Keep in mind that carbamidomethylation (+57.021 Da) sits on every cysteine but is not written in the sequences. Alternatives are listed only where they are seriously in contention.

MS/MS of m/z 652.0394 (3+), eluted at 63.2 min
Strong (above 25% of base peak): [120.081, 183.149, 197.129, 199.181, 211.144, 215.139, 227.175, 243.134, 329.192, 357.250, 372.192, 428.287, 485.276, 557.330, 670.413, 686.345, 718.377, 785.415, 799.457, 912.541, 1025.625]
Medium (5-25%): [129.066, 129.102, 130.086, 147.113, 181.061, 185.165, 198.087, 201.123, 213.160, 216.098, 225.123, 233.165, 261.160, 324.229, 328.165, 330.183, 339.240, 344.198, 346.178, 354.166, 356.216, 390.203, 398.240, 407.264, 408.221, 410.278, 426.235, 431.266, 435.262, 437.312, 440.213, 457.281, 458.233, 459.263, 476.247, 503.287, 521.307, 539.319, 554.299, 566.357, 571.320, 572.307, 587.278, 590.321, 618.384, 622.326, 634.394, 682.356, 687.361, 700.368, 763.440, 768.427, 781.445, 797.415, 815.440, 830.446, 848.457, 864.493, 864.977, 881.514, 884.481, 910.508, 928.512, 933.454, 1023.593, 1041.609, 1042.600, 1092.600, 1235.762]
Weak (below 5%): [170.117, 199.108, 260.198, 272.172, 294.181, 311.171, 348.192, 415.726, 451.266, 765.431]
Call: EIFLSQPILLELEAPLK as its M+1 isotope, 90%
Modified residues: none | Molecular formula: C93H153N19O26 | Calculated mass: 1952.1234 Da | Explained intensity: 76% | Bonds covered: 14 of 16 | Measured neutral mass: 1953.096 Da (M+1 peak) | Order taken from the database: E1-I2, P7-I8
Explained peaks:
  147.113 y(1)
  260.198 y(2)
  357.250 y(3)
  428.287 y(4)
  557.330 y(5)
  670.413 y(6)
  799.457 y(7)
  912.541 y(8)
  1025.625 y(9)
  1235.762 y(11)
  618.384 y(11)(2+)
  243.134 b(2)
  390.203 b(3)
  503.287 b(4)
  590.321 b(5)
  718.377 b(6)
  928.512 b(8)
  129.102 y(1)-H2O
  130.086 y(1)-NH3
  339.240 y(3)-H2O
  410.278 y(4)-H2O
  539.319 y(5)-H2O
  781.445 y(7)-H2O
  225.123 b(2)-H2O
  372.192 b(3)-H2O
  485.276 b(4)-H2O
  572.307 b(5)-H2O
  700.368 b(6)-H2O
  797.415 b(7)-H2O
  910.508 b(8)-H2O
  1023.593 b(9)-H2O
  215.139 a(2)
  183.149 int PI-CO
  198.087 int SQ-H2O
  199.181 int IL-CO
  201.123 int LS
  211.144 int PI
  216.098 int SQ
  227.175 int IL
  233.165 int IF-CO
  261.160 int IF
  324.229 int PIL
  330.183 int FLS-H2O
  348.192 int FLS
  356.216 int LLE
  426.235 int LSQP
  437.312 int PILL
  476.247 int FLSQ
  566.357 int PILLE
  120.081 imm F

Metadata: The sample was sourced from Homo sapiens. Proteins were cut into peptides with trypsin. Spectra were acquired by HCD fragmentation.